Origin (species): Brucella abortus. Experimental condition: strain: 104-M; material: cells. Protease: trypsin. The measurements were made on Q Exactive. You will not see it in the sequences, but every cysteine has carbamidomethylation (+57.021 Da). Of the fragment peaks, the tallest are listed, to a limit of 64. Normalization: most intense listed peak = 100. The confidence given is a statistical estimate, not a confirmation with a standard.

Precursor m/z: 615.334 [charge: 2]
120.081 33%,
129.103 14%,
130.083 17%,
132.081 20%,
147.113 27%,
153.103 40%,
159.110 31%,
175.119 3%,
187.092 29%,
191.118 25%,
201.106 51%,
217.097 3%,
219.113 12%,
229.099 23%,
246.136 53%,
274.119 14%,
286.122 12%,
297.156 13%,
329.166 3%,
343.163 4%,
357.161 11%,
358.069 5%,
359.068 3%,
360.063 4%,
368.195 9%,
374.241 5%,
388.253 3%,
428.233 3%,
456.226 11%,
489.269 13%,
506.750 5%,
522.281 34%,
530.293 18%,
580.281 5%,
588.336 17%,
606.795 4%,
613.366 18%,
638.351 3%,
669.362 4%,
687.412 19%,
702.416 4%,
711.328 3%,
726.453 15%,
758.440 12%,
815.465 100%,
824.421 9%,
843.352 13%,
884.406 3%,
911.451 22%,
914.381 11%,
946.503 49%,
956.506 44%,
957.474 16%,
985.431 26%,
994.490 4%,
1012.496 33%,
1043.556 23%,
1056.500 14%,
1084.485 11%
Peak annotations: 147.113 y1 +K; 374.241 y3 +QV; 489.269 y4 +D; 588.336 y5 +V; 758.440 y7 +AV; 815.465 y8 +G; 946.503 y9 +M; 1043.556 y10 +P; 522.281 y10(2+); 129.103 y1-18; 159.110 a2; 286.122 internal-PMG; 343.163 internal-VDQ; 357.161 internal-PMGA; 456.226 internal-PMGAV
First choice: SVPMGAVVDQVK [99%]
PTMs: none; Chemical formula: C53H92N14O17S; Calculated monoisotopic mass: 1228.6486 Da; Backbone bonds with an ion: 8 of 11; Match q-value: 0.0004; From protein: Uncharacterized protein (BruAb1_1909, Q57AW5); Protein positions: 168-179; Organism: Brucella abortus; Measured neutral mass: 1228.653 Da; Residues whose order the peaks leave open: S1-V2, A6-V7, Q10-V11